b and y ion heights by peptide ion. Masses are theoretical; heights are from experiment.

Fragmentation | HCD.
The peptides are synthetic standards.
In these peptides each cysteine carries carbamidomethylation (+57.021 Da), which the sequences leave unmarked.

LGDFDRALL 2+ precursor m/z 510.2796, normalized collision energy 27
132.10	0.22 <y1>
171.11	0.25 <b2>
245.19	0.07 <y2>
286.14	0.18 <b3>
388.19	0.09 <b7²⁺>
444.73	0.07 <b8²⁺>
472.32	0.07 <y4>
587.35	0.15 <y5>
734.42	0.28 <y6>
775.37	0.30 <b7>
849.45	0.48 <y7>
888.46	0.27 <b8>
906.47	1.00 <y8>

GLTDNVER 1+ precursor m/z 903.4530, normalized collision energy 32
171.11	0.03 <b2>
175.12	0.47 <y1>
304.16	0.05 <y2>
387.19	0.04 <b4>
403.23	0.03 <y3>
501.23	0.05 <b5>
517.27	1.00 <y4>
600.30	0.14 <b6>
632.30	0.04 <y5>

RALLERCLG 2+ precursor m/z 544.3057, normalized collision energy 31
189.12	0.24 <y2>
228.15	0.11 <b2>
341.23	0.18 <b3>
349.15	0.14 <y3>
370.23	1.00 <b6²⁺>
450.25	0.57 <b7²⁺>
454.31	0.49 <b4>
505.26	0.62 <y4>
506.79	0.37 <b8²⁺>
583.36	0.86 <b5>
634.30	0.21 <y5>
739.46	0.12 <b6>
747.38	0.36 <y6>
860.47	0.61 <y7>
931.50	0.97 <y8>

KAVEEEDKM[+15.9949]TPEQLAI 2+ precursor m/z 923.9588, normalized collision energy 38
132.10	0.27 <y1>
200.14	0.67 <b2>
203.14	0.47 <y2>
299.21	1.00 <b3>
316.22	0.03 <y3>
428.25	0.43 <b4>
444.28	0.07 <y4>
557.29	0.50 <b5>
589.27	0.13 <b10²⁺>
637.80	0.03 <b11²⁺>
670.38	0.13 <y6>
686.34	0.47 <b6>
702.32	0.10 <b12²⁺>
766.35	0.13 <b13²⁺>
801.36	0.90 <b7>
929.46	0.43 <b8>
1076.49	0.10 <b9>
1177.54	0.13 <b10>

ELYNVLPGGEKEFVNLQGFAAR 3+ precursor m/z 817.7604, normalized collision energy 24
175.12	0.02 <y1>
243.13	0.10 <b2>
464.26	0.02 <y4>
488.27	0.01 <y9²⁺>
520.24	0.04 <b4>
521.28	0.08 <y5>
619.31	0.11 <b5>
649.34	0.08 <y6>
732.39	0.08 <b6>
762.43	0.02 <y7>
783.41	0.01 <y14²⁺>
811.92	0.05 <y15²⁺>
845.43	0.03 <b15²⁺>
860.44	1.00 <y16²⁺>
876.47	0.09 <y8>
916.99	0.51 <y17²⁺>
966.52	0.09 <y18²⁺>
975.54	0.03 <y9>
1023.54	0.14 <y19²⁺>
1072.53	0.01 <b10>
1105.07	0.10 <y20²⁺>
1122.61	0.02 <y10>

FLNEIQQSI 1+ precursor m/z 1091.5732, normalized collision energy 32
132.10	0.03 <y1>
219.13	0.17 <y2>
261.16	0.23 <b2>
347.19	0.09 <y3>
375.20	0.38 <b3>
475.25	0.11 <y4>
504.25	1.00 <b4>
588.34	0.03 <y5>
617.33	0.24 <b5>
717.38	0.03 <y6>
745.39	0.12 <b6>
873.45	0.06 <b7>
960.48	0.02 <b8>

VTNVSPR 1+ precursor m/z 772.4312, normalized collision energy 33
175.12	0.47 <y1>
272.17	1.00 <y2>
315.17	0.98 <b3>
359.20	0.31 <y3>
414.23	0.53 <b4>
501.27	0.42 <b5>
572.32	0.24 <y5>

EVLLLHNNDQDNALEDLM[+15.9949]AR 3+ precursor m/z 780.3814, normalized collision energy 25
175.12	0.04 <y1>
229.12	0.15 <b2>
246.16	0.06 <y2>
342.20	0.11 <b3>
375.68	0.02 <y6²⁺>
393.19	0.08 <y3>
432.22	0.08 <y7²⁺>
455.29	0.05 <b4>
467.74	0.02 <y8²⁺>
506.28	0.13 <y4>
524.77	0.02 <b9²⁺>
568.37	0.02 <b5>
588.80	0.02 <b10²⁺>
621.30	0.42 <y5>
646.32	0.09 <b11²⁺>
703.34	0.16 <b12²⁺>
705.43	0.03 <b6>
738.86	0.88 <b13²⁺>
750.35	1.00 <y6>
795.40	0.04 <b14²⁺>
863.43	0.70 <y7>
886.39	0.05 <y15²⁺>
933.52	0.03 <b8>
934.47	0.15 <y8>
942.93	0.05 <y16²⁺>
999.47	0.06 <y17²⁺>
1047.49	0.06 <b18²⁺>
1048.51	0.15 <y9>
1056.01	0.13 <y18²⁺>
1163.54	0.08 <y10>
1176.60	0.05 <b10>
1291.63	0.07 <b11>
1405.67	0.03 <b12>
1476.71	0.06 <b13>

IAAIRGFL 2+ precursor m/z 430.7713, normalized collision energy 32
132.10	0.03 <y1>
185.13	0.22 <b2>
256.17	0.03 <b3>
492.29	0.06 <y4>
605.38	0.13 <y5>
676.41	0.94 <y6>
729.44	0.03 <b7>
747.45	1.00 <y7>

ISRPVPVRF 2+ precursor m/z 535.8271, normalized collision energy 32
166.09	0.19 <y1>
201.12	0.09 <b2>
322.19	0.04 <y2>
325.70	0.05 <b6²⁺>
357.22	0.47 <b3>
357.72	0.03 <y6²⁺>
435.77	0.07 <y7²⁺>
453.29	0.46 <b8²⁺>
479.29	0.06 <y8²⁺>
518.31	0.21 <y4>
553.35	0.34 <b5>
617.38	0.04 <y5>
714.43	1.00 <y6>
749.47	0.25 <b7>

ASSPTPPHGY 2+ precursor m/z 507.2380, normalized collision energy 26
159.08	0.06 <b2>
239.10	0.04 <y2>
246.11	0.01 <b3>
285.64	0.03 <y5²⁺>
336.16	0.04 <y6²⁺>
376.16	0.03 <y3>
384.69	1.00 <y7²⁺>
428.20	0.55 <y8²⁺>
444.21	0.03 <b5>
473.21	0.04 <y4>
570.27	0.78 <y5>
671.31	0.16 <y6>
768.37	0.45 <y7>
855.40	0.15 <y8>
942.43	0.01 <y9>

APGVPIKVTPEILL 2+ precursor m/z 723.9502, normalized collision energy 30
132.10	0.05 <y1>
169.10	0.15 <b2>
226.12	0.45 <b3>
245.19	0.58 <y2>
325.19	1.00 <b4>
358.27	0.02 <y3>
422.24	0.02 <b5>
535.32	0.08 <b6>
545.32	0.32 <b11²⁺>
584.37	0.14 <y5>
601.86	0.38 <b12²⁺>
658.40	0.13 <b13²⁺>
663.42	0.03 <b7>
685.41	0.05 <y6>
762.49	0.07 <b8>
863.53	0.23 <b9>
912.58	0.03 <y8>
1089.63	0.47 <b11>
1122.71	0.60 <y10>
1202.71	0.56 <b12>
1278.80	0.03 <y12>
1315.80	0.04 <b13>

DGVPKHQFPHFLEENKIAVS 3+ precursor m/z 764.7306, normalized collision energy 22
205.12	0.50 <y2>
272.12	0.50 <b3>
572.29	0.75 <b10²⁺>
645.82	1.00 <b11²⁺>
692.37	0.75 <y12²⁺>
702.36	0.75 <b12²⁺>
766.89	0.50 <b13²⁺>
831.41	0.50 <b14²⁺>
888.43	0.50 <b15²⁺>
889.46	0.25 <y8>
898.46	0.50 <y15²⁺>
909.46	0.50 <b8>
952.48	0.75 <b16²⁺>
1002.55	0.25 <y9>
1009.02	0.25 <b17²⁺>
1011.03	0.75 <y17²⁺>
1044.54	0.50 <b18²⁺>